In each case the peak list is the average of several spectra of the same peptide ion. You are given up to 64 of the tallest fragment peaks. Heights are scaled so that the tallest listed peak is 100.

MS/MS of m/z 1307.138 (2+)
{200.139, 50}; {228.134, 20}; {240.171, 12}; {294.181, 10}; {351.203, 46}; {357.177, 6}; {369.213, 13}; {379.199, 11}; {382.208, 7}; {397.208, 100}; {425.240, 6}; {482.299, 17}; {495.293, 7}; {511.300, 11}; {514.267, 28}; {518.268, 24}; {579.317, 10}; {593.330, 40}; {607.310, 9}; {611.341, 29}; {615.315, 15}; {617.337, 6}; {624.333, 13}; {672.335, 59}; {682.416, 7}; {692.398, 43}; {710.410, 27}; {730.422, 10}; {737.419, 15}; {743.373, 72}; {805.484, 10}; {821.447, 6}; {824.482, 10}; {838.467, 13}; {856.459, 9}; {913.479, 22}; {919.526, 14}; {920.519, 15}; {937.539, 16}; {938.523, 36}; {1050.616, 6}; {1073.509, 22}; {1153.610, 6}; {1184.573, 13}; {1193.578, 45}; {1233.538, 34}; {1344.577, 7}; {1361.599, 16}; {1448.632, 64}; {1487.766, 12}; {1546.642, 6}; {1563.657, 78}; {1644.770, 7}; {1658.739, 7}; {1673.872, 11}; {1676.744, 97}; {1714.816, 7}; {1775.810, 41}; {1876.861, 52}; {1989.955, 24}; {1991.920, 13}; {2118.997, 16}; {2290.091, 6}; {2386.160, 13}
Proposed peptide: NIPGLELTVLDSQC[Carbamidomethyl]C[Carbamidomethyl]GIAGTYGFK (0.99)
PTMs: carbamidomethylation on C14 and carbamidomethylation on C15; Formula: C114H181N29O37S2; Calculated mass: 2612.2615 Da; Intensity explained: 75%; Backbone bonds with an ion: 20 of 23; From protein: Anaerobic glycerol-3-phosphate dehydrogenase subunit C (glpC, P0A996); Position in protein: 316-339
Peak assignments: a2 200.139 | b2 228.134 | y2 294.181 | y3 351.203 | b4 382.208 | int PGLE 397.208 | b5 495.293 | y4 514.267 | b6-NH3 607.310 | int PGLELT 611.341 | y5 615.315 | b6 624.333 | y6 672.335 | b7 737.419 | y7 743.373 | b8-NH3 821.447 | b8 838.467 | y8 856.459 | y9 913.479 | b9-H2O 919.526 | b9-H2O isotope 920.519 | b9 937.539 | b10 1050.616 | y10 1073.509 | y22-H2O 2+ 1184.573 | y22 2+ 1193.578 | y11 1233.538 | y12-NH3 1344.577 | y12 1361.599 | y13 1448.632 | y14-NH3 1546.642 | y14 1563.657 | y15-H2O 1658.739 | y15 1676.744 | y16 1775.810 | y17 1876.861 | y18 1989.955 | y19 2118.997 | y22 2386.160

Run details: Taxonomy: Escherichia coli. MS/MS fragmentation: HCD.